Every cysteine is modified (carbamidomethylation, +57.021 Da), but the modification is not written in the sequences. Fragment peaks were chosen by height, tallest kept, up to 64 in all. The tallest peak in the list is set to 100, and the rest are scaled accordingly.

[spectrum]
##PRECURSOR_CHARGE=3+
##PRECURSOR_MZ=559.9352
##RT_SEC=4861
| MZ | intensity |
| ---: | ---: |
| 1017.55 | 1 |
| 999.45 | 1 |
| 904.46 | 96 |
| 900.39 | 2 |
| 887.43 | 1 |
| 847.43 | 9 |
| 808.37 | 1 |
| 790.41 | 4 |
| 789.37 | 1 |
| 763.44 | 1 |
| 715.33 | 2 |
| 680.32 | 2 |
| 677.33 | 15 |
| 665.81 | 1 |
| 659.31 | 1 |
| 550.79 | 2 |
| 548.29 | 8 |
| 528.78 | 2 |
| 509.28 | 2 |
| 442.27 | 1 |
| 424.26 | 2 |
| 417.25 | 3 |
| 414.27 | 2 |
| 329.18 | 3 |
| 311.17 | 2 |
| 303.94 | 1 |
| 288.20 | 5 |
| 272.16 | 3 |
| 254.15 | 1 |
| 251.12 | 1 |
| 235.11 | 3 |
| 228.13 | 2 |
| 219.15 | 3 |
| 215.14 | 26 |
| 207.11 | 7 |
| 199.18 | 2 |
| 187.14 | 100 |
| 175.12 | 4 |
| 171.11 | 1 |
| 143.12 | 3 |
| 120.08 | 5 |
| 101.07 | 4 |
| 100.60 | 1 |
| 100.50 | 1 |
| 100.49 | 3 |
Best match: SFLIW(+31.99)VNEEDHTR (40%)
Observed mass: 1676.784 Da
Fragment matches:
ion	m/z
y1	175.12
y7	900.39
y8	999.45
y10++	665.81
b2	235.11
F immonium	120.08

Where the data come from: The sample comes from Mus musculus. Sample details: genotype: wild type; health: healthy. The digest was prepared with trypsin. MS2 spectra: HCD, acquired on Q Exactive HF-X.